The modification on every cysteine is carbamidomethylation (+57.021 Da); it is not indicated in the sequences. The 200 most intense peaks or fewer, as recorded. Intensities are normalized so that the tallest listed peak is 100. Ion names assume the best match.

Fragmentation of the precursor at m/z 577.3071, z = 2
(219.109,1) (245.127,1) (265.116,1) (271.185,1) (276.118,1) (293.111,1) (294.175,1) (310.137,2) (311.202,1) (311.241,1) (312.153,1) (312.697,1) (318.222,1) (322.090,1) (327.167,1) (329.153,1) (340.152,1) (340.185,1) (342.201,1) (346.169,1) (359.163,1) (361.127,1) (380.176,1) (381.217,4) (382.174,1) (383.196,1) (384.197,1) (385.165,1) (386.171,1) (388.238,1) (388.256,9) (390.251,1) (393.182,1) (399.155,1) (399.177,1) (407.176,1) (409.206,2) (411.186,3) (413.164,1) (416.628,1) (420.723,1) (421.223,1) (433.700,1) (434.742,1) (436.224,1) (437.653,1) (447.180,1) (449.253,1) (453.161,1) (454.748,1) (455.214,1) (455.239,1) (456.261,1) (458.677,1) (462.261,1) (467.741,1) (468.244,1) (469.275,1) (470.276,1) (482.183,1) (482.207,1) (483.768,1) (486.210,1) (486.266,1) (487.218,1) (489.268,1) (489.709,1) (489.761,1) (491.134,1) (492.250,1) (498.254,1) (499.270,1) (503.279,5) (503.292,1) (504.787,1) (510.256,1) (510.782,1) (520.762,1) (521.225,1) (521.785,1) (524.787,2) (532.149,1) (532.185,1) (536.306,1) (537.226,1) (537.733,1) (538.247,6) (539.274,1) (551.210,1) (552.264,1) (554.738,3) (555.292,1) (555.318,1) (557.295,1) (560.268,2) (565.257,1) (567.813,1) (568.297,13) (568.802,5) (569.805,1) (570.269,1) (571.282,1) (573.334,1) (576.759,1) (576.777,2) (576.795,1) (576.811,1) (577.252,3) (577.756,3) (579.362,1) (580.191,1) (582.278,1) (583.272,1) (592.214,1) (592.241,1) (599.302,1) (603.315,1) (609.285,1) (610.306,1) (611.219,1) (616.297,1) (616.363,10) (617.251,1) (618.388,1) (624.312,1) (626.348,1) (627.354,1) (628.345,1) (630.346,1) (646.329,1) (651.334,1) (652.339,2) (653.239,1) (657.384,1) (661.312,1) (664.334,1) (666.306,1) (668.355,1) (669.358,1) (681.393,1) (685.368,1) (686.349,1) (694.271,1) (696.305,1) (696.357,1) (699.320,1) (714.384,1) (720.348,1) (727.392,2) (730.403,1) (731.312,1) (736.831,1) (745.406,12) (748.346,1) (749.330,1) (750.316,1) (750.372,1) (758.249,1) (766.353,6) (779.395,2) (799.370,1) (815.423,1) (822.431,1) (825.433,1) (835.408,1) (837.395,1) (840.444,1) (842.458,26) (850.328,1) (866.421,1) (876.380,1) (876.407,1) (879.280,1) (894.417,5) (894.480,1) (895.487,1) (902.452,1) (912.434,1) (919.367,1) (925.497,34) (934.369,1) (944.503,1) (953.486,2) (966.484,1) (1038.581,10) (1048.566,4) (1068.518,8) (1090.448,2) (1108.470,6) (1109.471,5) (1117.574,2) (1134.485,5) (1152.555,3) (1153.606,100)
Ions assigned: int T(-h2o)PE at 310.137; b3 at 312.153; int PEI at 340.185; y4 at 388.256; b4 at 409.206; int PEID at 455.214; y5 at 503.279; a5 at 510.256; y10-H2O(2+) at 510.782; b5 at 538.247; p-H2O(2+) at 568.297; p-H2O(2+) isotope at 568.802; int PEIDAG at 583.272; y6 at 616.363; b6 at 651.334; y7-H2O at 727.392; y7 at 745.406; b7-H2O at 748.346; b7 at 766.353; y8-NH3 at 825.433; b8 at 837.395; y8 at 842.458; a9 at 866.421; b9-H2O at 876.407; b9 at 894.417; y9 at 925.497; y10 at 1038.581; p at 1153.606
Putative IDs:
1. DLT(-h2o)PEIDAGLK, 90%
Chemical formula: C51H84N12O18 | Error: -2.6 ppm | Intensity explained: 62% | Cleavages seen: 9 of 10

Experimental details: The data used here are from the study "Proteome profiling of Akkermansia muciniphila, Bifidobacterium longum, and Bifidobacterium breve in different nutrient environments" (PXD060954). Sample origin: Akkermansia muciniphila ATCC BAA-835. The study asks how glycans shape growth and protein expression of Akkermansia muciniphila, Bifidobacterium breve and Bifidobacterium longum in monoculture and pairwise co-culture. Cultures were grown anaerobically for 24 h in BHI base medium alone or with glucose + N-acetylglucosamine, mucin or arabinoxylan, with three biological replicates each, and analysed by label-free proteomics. Recorded for this sample: strain: ATCC BAA-835; treatment: monoculture; medium: BHI base medium; material: cell pellet; time: 24 h. The digest was prepared with trypsin. Source instrument: timsTOF Pro.